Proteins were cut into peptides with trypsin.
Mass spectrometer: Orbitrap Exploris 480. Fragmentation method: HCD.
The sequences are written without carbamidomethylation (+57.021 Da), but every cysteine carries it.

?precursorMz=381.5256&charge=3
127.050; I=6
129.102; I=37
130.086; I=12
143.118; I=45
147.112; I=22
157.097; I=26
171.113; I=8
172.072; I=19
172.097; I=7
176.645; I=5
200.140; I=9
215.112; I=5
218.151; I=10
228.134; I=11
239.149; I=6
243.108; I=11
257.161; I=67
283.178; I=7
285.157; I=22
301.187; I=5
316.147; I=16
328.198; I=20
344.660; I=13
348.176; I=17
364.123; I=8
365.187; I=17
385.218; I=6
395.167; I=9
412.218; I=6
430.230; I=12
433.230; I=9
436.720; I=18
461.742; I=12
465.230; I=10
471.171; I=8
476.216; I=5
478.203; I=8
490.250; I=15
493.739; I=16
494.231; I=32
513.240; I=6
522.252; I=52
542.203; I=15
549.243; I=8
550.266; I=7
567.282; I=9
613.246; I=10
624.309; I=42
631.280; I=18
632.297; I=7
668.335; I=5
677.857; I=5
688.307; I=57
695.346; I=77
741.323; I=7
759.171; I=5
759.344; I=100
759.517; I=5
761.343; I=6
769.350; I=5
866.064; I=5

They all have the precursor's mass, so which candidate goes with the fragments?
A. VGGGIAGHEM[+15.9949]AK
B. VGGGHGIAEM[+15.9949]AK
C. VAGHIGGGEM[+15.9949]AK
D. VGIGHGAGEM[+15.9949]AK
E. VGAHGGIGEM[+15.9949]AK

A, which is VGGGIAGHEM[+15.9949]AK. Counting the matched b and y ions gives 14 for A, 9 for B, 7 for C, 7 for D and 8 for E.

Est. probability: 99%
What each peak is:
129.102 → a2
130.086 → y1-NH3
143.118 → internal-GI-CO
147.112 → y1
157.097 → b2
171.113 → internal-GI
172.072 → internal-GGG
200.140 → y2-H2O
218.151 → y2
228.134 → internal-GGI
285.157 → internal-GGGI
301.187 → y3-CH4SO
316.147 → y5++
344.660 → y6++
365.187 → y3
395.167 → internal-AGHE
430.230 → y4-CH4SO
433.230 → y9-CH4SO++
436.720 → y8++
461.742 → y10-CH4SO++
465.230 → y9++
476.216 → y4-H2O
490.250 → y11-CH4SO++
493.739 → y10++
494.231 → y4
513.240 → y11-H2O++
522.252 → y11++
624.309 → y6-CH4SO
631.280 → y5
688.307 → y6
695.346 → y7-CH4SO
741.323 → y7-H2O
759.344 → y7